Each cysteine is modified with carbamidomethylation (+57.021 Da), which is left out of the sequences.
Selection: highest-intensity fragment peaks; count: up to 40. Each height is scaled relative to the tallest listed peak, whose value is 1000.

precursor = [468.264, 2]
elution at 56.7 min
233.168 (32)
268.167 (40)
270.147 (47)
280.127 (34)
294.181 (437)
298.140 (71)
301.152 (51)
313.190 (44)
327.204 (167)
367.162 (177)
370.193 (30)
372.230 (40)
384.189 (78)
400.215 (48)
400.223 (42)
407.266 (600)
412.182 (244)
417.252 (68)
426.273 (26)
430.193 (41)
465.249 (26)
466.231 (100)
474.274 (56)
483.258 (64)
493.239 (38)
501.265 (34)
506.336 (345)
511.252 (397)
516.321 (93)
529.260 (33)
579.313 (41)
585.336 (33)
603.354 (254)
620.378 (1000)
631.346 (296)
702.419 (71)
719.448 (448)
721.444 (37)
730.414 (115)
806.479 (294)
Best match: ESVNVLFK
Confidence in the match: very high
Alternative assignments: none close
Modifications: none
Backbone bonds with an ion: 6 of 7
Termini: one end was not made by the enzyme
Order not fixed by the main ion series: F7-K8
Peak assignments:
294.18	y2
407.27	y3
506.34	y4
620.38	y5
719.45	y6
806.48	y7
430.19	b4
529.26	b5
603.35	y5-NH3
702.42	y6-NH3
298.14	b3-H2O
412.18	b4-H2O
511.25	b5-H2O
501.27	a5
301.15	internal SVN
313.19	internal VNV
327.20	internal NVL
400.22	internal SVNV
426.27	internal VNVL
474.27	internal NVLF

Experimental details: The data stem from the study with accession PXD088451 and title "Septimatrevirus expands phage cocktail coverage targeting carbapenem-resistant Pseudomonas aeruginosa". Digestion of the proteins employed trypsin. For these measurements the instrument was timsTOF HT.